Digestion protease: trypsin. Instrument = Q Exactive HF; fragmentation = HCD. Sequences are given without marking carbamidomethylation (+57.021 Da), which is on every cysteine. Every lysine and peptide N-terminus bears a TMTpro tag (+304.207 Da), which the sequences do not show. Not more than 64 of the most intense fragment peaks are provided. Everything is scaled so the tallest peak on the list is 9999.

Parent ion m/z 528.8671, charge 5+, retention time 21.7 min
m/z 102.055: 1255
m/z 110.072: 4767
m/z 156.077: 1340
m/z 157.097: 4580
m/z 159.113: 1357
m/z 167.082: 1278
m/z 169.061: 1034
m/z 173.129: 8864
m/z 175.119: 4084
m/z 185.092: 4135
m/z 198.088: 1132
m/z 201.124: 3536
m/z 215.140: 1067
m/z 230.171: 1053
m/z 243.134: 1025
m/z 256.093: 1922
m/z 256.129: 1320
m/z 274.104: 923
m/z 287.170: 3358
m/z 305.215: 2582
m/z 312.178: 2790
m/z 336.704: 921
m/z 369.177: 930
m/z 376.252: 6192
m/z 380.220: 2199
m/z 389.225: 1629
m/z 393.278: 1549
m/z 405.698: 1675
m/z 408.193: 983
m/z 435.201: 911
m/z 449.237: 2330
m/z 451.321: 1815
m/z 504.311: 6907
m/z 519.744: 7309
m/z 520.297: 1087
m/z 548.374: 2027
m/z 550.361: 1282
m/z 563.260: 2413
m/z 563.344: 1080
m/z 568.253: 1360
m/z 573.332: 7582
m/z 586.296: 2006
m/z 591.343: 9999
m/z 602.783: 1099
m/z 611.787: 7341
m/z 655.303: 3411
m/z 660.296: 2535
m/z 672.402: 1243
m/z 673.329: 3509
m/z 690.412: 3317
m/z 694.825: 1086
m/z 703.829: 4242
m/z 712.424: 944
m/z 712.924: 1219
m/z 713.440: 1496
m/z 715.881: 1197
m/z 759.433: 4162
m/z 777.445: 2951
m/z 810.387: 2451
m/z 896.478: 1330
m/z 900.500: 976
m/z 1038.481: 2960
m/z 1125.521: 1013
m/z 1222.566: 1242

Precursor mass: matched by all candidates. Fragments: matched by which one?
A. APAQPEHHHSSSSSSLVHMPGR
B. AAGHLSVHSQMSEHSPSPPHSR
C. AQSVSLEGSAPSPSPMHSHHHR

AQSVSLEGSAPSPSPMHSHHHR, candidate C.

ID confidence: 99%
Fragment assignments: 175.119 -> y1, 312.178 -> y2, 449.237 -> y3, 586.296 -> y4, 673.329 -> y5, 810.387 -> y6, 405.698 -> y6 2+, 1038.481 -> y8, 519.744 -> y8 2+, 1125.521 -> y9, 563.260 -> y9 2+, 1222.566 -> y10, 611.787 -> y10 2+, 408.193 -> y10 3+, 655.303 -> y11 2+, 703.829 -> y12 2+, 376.252 -> b1, 504.311 -> b2, 591.343 -> b3, 690.412 -> b4, 777.445 -> b5, 602.783 -> y10-H2O 2+, 694.825 -> y12-H2O 2+, 573.332 -> b3-H2O, 672.402 -> b4-H2O, 759.433 -> b5-H2O, 563.344 -> a3, 157.097 -> int(PS-CO), 167.082 -> int(PS-H2O), 173.129 -> int(SL-CO), 185.092 -> int(PS), 201.124 -> int(SL), 215.140 -> int(LE-CO), 243.134 -> int(LE), 256.093 -> int(EGS-H2O), 256.129 -> int(SAP), 274.104 -> int(EGS), 369.177 -> int(PSPS), 102.055 -> imm(E), 110.072 -> imm(H), 305.215 -> intact tag